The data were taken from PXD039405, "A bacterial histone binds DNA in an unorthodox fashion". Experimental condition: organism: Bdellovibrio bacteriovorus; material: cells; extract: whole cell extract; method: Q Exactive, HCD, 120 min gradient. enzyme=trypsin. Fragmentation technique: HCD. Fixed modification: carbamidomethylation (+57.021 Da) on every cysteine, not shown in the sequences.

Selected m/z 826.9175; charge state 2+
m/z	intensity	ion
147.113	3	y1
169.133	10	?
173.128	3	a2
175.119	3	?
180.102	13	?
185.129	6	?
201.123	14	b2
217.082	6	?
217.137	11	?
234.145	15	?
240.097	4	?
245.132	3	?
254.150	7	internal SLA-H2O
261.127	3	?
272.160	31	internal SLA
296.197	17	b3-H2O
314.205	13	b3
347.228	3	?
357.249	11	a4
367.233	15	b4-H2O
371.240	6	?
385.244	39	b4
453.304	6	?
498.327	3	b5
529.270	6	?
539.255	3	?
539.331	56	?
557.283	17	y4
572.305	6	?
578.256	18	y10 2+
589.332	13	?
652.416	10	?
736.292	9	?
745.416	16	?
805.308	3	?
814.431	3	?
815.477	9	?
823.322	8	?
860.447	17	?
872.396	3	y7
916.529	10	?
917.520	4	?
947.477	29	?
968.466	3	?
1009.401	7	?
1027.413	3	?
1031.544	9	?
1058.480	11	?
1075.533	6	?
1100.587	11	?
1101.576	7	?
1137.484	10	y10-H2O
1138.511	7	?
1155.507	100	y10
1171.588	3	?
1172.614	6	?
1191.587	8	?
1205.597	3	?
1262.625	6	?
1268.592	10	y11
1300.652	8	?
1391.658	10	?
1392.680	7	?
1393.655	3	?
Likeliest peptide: ISLALPGEAEDHSWK (98%)
Modifications: none
Chemical formula: C74H113N19O24
Monoisotopic mass: 1651.8206 Da
Intensity explained: 44%
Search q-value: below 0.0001
Neutral mass: 1651.820 Da
Stretches of unproven order: I1-S2, P6-E8, A9-D11, H12-W14
Looks chimeric with: LM(+15.99)EACDTYIPAPVR (2+, m/z 826.40): y1 at 175.119 | b2 at 261.127 | y3 at 371.240 | y5 at 539.331 | y6 at 652.416 | y7 at 815.477 | y8 at 916.529 | y9 at 1031.544 | y10 at 1191.587 | y11 at 1262.625 | y12 at 1391.658